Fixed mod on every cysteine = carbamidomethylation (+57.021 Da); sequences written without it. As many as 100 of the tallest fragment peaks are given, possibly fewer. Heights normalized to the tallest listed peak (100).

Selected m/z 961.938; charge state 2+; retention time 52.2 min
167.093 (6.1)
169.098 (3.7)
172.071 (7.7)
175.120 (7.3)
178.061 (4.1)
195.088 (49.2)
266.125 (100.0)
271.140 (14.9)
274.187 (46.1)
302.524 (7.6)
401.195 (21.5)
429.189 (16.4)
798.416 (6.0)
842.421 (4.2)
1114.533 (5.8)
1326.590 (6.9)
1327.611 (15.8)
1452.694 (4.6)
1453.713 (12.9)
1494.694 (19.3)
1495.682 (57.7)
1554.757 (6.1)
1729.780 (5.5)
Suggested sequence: GHAYPAPDGSGDVYFDVR
Match confidence: fairly high
Mods: none | Elemental formula: C86H119N23O28 | Calculated mass: 1921.8595 Da | Share of listed intensity explained: 67% | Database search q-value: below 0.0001 | Residues the ladder does not order: G1-H2, P5-A6, P7-D8, G9-D12, V13-D16
Fragment annotation:
266.125: b3
195.088: b2
274.187: y2
401.195: a4
1494.694: y14
429.189: b4
175.120: y1
1326.590: y12
167.093: a2
798.416: y6
1114.533: y10
169.098: int PA

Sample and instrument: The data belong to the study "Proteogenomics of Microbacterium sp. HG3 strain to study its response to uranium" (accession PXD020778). The sample comes from Microbacterium sp. Digestion was done with trypsin. Acquisition instrument: Q Exactive HF.